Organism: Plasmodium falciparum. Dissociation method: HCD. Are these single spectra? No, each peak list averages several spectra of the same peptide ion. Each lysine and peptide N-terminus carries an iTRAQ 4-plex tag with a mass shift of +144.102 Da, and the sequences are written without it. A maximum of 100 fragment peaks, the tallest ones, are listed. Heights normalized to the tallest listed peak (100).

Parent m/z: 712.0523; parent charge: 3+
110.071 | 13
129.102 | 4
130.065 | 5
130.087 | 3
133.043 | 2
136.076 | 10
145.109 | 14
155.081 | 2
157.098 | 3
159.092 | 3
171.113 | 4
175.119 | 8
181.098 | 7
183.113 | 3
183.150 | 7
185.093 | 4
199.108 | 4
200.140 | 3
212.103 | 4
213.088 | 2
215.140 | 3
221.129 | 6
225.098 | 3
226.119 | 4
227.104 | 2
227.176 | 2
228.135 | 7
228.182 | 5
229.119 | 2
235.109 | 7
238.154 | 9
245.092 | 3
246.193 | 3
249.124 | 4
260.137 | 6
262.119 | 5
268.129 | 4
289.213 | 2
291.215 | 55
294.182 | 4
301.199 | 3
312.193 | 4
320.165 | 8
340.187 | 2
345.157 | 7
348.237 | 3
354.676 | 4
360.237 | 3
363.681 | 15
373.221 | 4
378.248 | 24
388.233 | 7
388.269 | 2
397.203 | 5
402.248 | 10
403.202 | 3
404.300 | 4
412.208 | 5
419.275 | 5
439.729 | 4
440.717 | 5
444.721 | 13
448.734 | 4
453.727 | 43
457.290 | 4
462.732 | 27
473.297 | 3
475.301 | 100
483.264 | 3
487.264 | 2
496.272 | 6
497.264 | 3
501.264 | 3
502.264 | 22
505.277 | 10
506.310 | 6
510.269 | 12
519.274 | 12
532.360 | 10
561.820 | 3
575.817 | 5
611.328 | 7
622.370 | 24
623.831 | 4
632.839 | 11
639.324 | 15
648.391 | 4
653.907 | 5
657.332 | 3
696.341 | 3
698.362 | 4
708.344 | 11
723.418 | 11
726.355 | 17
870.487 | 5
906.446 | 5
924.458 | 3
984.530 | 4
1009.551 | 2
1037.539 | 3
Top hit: DLEHSPTLINFTFPSK
Confidence: 0.99
Mods: only the fixed ones
Monoisotopic mass: 2133.1350 Da
Cleavages seen: 15 of 15
Order taken from the database: none
Ions assigned: {"y1 +K": 291.215, "y2 +S": 378.248, "y3 +P": 475.301, "y3(2+)": 238.154, "y4 +F": 622.370, "y5 +T": 723.418, "y6 +F": 870.487, "y7 +N": 984.530, "b1 +D": 260.137, "b2 +L": 373.221, "b3 +E": 502.264, "b4 +H": 639.324, "b4(2+)": 320.165, "b5 +S": 726.355, "b5(2+)": 363.681, "b6(2+) +P": 412.208, "b7 +T": 924.458, "b7(2+)": 462.732, "b8 +L": 1037.539, "b8(2+)": 519.274, "b9(2+) +I": 575.817, "b10(2+) +N": 632.839, "y2-H2O": 360.237, "y3-H2O": 457.290, "b5-H2O": 708.344, "b5-H2O(2+)": 354.676, "b6-H2O(2+)": 403.202, "b7-H2O": 906.446, "b7-H2O(2+)": 453.727, "b8-H2O(2+)": 510.269, "b10-H2O(2+)": 623.831, "a4": 611.328, "a5": 698.362, "a8": 1009.551, "internal-SP-CO": 157.098, "internal-PT-CO": 171.113, "internal-PT-H2O": 181.098, "internal-SP": 185.093, "internal-PT": 199.108, "internal-IN-CO": 200.140, "internal-TL": 215.140, "internal-FT-CO": 221.129, "internal-HS": 225.098, "internal-LI": 227.176, "internal-IN": 228.135, "internal-FT": 249.124, "internal-NF": 262.119, "internal-PTL-H2O": 294.182, "internal-PTL": 312.193, "imm(H)": 110.071, "intact tag": 145.109}